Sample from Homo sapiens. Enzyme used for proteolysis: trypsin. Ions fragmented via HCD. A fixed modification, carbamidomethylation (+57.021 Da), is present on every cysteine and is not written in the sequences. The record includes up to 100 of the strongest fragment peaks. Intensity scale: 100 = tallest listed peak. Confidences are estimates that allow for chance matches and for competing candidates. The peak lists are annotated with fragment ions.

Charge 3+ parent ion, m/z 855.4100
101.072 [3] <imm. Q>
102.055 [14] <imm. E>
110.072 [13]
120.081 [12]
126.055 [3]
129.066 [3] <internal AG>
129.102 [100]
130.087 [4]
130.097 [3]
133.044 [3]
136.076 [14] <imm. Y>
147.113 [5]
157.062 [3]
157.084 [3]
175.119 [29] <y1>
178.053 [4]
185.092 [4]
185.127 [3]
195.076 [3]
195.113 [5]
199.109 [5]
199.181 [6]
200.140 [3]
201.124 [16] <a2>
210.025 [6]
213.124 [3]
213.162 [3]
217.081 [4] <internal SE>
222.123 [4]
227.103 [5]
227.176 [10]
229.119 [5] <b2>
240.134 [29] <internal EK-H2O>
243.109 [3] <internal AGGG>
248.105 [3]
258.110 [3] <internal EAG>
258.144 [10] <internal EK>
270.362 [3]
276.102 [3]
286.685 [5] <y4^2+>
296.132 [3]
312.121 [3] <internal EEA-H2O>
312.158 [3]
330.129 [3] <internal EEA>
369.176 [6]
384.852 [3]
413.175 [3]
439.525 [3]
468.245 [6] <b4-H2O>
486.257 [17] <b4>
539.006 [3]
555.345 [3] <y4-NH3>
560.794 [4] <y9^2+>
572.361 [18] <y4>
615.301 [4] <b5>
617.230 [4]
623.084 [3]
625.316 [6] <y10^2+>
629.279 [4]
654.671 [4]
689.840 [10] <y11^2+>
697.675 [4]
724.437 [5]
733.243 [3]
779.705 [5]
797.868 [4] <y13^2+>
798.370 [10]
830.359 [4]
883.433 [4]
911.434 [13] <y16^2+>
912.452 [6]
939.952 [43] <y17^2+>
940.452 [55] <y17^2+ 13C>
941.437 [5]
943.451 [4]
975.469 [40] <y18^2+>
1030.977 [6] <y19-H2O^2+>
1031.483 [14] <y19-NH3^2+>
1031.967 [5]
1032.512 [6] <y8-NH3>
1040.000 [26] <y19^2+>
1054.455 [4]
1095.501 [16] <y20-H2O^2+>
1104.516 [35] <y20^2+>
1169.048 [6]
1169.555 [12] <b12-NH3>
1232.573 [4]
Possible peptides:
#1 VEKEEAGGGISEEEAAQYDRQIR (very high)
Formula: C106H170N32O42; Calculated mass: 2563.2150 Da; Precursor mass error: -2.7 ppm; Source protein: SUMO-activating enzyme subunit 1 (SAE1, Q9UBE0); Protein positions: 2-24; Protein's organism: Homo sapiens; Measured neutral mass: 2563.208 Da